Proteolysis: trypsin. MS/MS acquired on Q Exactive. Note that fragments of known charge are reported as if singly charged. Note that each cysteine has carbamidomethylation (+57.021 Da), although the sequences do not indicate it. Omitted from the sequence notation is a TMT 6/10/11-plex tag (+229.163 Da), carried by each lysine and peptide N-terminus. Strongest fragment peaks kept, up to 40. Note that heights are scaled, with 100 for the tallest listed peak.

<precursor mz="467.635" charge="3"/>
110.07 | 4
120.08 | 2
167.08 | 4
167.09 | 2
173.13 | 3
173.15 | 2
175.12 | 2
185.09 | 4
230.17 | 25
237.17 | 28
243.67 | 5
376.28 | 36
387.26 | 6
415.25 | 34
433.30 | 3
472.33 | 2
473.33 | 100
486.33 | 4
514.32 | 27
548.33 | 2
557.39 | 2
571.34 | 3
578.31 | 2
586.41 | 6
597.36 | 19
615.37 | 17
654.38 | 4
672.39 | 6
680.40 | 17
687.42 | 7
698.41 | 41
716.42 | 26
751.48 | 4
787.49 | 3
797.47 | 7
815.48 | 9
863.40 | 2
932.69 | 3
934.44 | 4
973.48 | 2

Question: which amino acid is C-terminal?
Lysine, i.e. K.

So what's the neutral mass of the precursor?
Take the m/z, subtract 1.00728, multiply what remains by 3, and you get 1399.883 Da.

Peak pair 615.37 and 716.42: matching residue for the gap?
The separation is 101.05, consistent with threonine (T) at residue mass 101.05.

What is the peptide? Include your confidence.
NAVTTVLPK
Confidence: very strong

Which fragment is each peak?
230.17 -> intact tag; 237.17 -> y2++; 376.28 -> y1; 387.26 -> a2; 415.25 -> b2; 473.33 -> y2; 486.33 -> a3; 514.32 -> b3; 586.41 -> y3; 597.36 -> b4-H2O; 615.37 -> b4; 698.41 -> b5-H2O; 716.42 -> b5; 787.49 -> a6; 797.47 -> b6-H2O; 815.48 -> b6

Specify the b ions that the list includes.
b2, b3, b4, b5 and b6.

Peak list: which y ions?
y1, y2 and y3.

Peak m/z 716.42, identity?
m/z 716.42 represents b5, namely the first 5 residues (NAVTT), charge 1+.